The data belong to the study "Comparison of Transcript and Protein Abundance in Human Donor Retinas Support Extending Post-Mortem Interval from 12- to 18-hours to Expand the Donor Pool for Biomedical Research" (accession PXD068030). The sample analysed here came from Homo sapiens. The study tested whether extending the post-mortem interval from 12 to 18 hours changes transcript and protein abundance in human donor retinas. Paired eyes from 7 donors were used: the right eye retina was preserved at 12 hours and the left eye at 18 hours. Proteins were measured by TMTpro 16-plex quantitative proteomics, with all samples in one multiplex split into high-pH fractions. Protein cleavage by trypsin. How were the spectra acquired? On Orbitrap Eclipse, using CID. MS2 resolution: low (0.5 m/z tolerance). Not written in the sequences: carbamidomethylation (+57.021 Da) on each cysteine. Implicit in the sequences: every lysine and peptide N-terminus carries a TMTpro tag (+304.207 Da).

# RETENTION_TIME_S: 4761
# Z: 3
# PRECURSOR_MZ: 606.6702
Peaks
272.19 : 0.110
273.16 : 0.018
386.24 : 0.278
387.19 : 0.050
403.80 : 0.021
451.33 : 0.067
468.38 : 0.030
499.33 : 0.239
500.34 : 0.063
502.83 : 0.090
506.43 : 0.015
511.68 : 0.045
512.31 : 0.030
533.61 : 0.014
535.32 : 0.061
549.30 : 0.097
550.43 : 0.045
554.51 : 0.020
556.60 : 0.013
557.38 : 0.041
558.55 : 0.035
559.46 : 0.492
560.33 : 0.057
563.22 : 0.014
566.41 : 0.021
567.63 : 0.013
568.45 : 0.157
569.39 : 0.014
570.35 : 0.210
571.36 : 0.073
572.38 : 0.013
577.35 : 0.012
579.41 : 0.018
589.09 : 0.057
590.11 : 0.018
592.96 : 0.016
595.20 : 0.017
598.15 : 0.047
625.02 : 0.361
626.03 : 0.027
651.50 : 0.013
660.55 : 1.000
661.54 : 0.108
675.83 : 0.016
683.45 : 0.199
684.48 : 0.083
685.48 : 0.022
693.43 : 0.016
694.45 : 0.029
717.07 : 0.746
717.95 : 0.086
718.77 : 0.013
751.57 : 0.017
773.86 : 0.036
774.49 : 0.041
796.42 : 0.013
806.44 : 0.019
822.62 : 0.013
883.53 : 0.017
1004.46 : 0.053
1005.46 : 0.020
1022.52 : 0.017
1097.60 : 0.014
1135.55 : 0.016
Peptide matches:
- DSADIESILALNPR (prob. 0.99)
Mass error: +1.8 ppm; Intensity explained: 77%; Protein: Dihydropyrimidine dehydrogenase [NADP(+)] (DPYD, Q12882); Order not shown by the fragments: D1-E6, P13-R14
Annotation:
m/z 272.19: y2+
m/z 386.24: y3+
m/z 499.33: y4+
m/z 570.35: y5+
m/z 683.45: y6+
m/z 883.53: y8+
m/z 1022.52: b7+
m/z 511.68: b7++
m/z 568.45: b8++
m/z 625.02: b9++
m/z 660.55: b10++
m/z 717.07: b11++
m/z 773.86: b12++
m/z 554.51: y10-H2O++
m/z 1004.46: b7-H2O+
m/z 502.83: b7-H2O++
m/z 559.46: b8-H2O++
m/z 387.19: y3+ 13C
m/z 500.34: y4+ 13C
m/z 571.36: y5+ 13C
m/z 684.48: y6+ 13C
m/z 1005.46: b7-H2O+ 13C